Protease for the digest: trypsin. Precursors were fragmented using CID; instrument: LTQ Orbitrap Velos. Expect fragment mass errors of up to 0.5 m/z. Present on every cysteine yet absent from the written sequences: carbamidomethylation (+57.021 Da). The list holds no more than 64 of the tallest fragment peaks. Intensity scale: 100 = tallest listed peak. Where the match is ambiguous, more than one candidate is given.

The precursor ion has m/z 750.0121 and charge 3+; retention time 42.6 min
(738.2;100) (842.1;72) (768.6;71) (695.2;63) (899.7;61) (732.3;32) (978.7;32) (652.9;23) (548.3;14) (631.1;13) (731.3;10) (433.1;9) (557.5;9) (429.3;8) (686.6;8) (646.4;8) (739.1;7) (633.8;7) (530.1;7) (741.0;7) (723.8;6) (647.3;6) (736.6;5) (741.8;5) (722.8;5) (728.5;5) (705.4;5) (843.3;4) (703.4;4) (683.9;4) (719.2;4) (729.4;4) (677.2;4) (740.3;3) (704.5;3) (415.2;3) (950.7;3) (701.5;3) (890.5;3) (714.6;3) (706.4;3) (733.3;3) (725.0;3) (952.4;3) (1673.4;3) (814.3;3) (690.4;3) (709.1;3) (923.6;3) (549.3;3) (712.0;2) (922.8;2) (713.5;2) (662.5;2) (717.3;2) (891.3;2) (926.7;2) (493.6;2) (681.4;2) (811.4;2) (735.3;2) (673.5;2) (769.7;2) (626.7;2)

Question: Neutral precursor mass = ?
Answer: 2247.014 Da, obtained as 3 × (m/z − 1.00728).

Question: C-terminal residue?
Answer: Lysine (K)

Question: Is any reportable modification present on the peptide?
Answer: Yep: oxidation on M9.

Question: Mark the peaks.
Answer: 429.3 is y4, 493.6 is y9++, 631.1 is y11++, 695.2 is y12++, 768.6 is y13++, 842.1 is y14++, 899.7 is y15++, 978.7 is y17++, 652.9 is y17+++, 713.5 is b6, 433.1 is b4-H2O, 548.3 is b5-H2O, 557.5 is y5 or y10++, 549.3 is b5-H2O M+1

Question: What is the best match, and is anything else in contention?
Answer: EYGTDFFQM(+15.99)QEDAIKPGQK
ID confidence: secure, 99%

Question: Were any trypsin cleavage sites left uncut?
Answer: No missed sites.

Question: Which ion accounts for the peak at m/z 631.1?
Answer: m/z 631.1 corresponds to y11++, i.e. the last 11 residues (MQEDAIKPGQK), charge 2+.